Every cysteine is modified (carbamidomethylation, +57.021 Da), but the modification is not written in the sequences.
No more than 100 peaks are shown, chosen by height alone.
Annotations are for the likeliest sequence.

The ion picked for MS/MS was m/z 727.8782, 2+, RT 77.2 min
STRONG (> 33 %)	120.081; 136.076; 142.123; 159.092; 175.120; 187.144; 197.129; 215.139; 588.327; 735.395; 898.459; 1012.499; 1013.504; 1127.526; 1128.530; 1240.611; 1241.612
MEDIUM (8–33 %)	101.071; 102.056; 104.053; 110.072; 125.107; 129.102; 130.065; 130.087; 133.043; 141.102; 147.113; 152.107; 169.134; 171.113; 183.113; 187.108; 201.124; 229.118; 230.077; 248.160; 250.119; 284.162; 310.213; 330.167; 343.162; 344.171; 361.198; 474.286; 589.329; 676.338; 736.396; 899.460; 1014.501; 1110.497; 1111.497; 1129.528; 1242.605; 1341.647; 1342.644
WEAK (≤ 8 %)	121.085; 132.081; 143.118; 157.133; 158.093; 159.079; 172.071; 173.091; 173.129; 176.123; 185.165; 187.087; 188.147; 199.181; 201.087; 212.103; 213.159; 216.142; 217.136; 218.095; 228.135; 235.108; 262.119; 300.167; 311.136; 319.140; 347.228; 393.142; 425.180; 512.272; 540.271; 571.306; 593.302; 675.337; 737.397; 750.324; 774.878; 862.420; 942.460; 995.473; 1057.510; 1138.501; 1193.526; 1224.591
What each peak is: y1 at 175.120 | y2 at 361.198 | y3 at 474.286 | y4 at 588.327 | y5 at 735.395 | y6 at 898.459 | y7 at 1012.499 | y8 at 1127.526 | y9 at 1240.611 | y10 at 1341.647 | b2 at 215.139 | y1-17 at 158.093 | y2-17 at 344.171 | y4-17 at 571.306 | y7-17 at 995.473 | y8-17 at 1110.497 | b2-18 at 197.129 | b3-18 at 310.213 | b5-17 at 540.271 | a2 at 187.144 | int LD-28 at 201.124 | int NL at 228.135 | int LD at 229.118 | int DN at 230.077 | int FN at 262.119 | int TLD at 330.167 | int LDN at 343.162 | int DNY at 393.142 | int NYF at 425.180 | immonium F at 120.081 | immonium Y at 136.076 | immonium W at 159.092 | immonium F 13C at 121.085 | y1 13C at 176.123 | a2 13C at 188.147 | b2 13C at 216.142 | y4 13C at 589.329 | y5 13C at 736.396 | y5 13C2 at 737.397 | y6 13C at 899.460 | y7 13C at 1013.504 | y7 13C2 at 1014.501 | y8-17 13C at 1111.497 | y8 13C at 1128.530 | y8 13C2 at 1129.528 | y9 13C at 1241.612 | y9 13C2 at 1242.605 | y10 13C at 1342.644
Candidate: LTLDNYFNLWR
Probability correct: 99%
Molecular formula: C69H99N17O18; Monoisotopic mass: 1453.7354 Da; Share of listed intensity explained: 71%; Bond coverage: 10 of 10; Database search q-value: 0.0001

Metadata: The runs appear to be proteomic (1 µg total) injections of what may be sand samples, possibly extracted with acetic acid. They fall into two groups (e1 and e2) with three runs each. Proteolysis: trypsin. The spectra were recorded with HCD fragmentation.